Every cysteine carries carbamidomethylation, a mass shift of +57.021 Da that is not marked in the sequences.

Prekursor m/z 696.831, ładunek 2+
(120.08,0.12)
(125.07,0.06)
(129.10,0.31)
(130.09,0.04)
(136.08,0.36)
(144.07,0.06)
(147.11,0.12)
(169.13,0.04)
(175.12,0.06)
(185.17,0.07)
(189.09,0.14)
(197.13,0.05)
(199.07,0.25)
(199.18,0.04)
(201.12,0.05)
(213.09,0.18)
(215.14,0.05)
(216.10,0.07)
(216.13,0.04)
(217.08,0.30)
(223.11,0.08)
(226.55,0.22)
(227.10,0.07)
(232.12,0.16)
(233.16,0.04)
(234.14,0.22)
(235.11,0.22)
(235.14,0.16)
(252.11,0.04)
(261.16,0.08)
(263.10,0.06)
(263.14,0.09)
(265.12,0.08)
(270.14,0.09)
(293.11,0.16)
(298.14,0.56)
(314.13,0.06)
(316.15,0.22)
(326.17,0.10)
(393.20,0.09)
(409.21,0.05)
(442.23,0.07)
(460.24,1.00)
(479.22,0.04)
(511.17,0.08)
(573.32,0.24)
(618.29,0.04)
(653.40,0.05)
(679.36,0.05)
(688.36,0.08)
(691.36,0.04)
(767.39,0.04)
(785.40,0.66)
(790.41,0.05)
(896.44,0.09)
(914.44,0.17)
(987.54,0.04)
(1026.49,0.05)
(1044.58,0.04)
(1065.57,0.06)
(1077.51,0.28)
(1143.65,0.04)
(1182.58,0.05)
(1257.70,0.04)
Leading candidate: DTVYEPDIPESK
How sure: 99%
Theoretical neutral mass: 1391.6456 Da
Bond coverage: 9 of 11
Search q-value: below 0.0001
Protein match: Serine hydrolase (FSH1) (Ferpe_0578, H9UB17)
Position in protein: 28-39
Protein's organism: Fervidobacterium pennivorans
Neutral mass: 1391.647 Da
Peptide ends: one end was not made by the enzyme
Explained peaks: {"y4": 460.24, "y7": 785.40, "b3-H2O": 298.14, "imm. Y": 136.08, "y1-H2O": 129.10, "b2": 217.08, "y9": 1077.51, "b2-H2O": 199.07, "y5": 573.32, "b3": 316.15, "y2": 234.14, "internal-PD": 213.09, "y8": 914.44, "internal-VY-CO": 235.14, "internal-YE": 293.11, "a2": 189.09, "y1": 147.11, "internal-PDI": 326.17, "y8-H2O": 896.44, "y7^2": 393.20, "internal-VY": 263.14, "internal-YE-CO": 265.12, "y6": 688.36, "internal-EP": 227.10, "y4-H2O": 442.23, "internal-PES": 314.13, "internal-TV": 201.12, "y1-NH3": 130.09, "y2-H2O": 216.13, "y7-H2O": 767.39, "b4": 479.22}

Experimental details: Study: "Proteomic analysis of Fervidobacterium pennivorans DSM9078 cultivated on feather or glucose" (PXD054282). Sample source (organism): Fervidobacterium pennivorans DSM 9078. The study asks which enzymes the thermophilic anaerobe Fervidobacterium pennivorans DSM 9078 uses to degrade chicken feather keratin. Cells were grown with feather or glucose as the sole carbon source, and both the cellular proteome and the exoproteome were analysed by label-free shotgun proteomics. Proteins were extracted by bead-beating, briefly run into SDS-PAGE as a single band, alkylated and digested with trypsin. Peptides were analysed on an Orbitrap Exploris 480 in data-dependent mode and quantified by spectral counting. Conditions of this sample: strain: DSM 9078; genome: CP003260. The proteins had been digested by trypsin. The mass spectrometer used for acquisition was Orbitrap Exploris 480.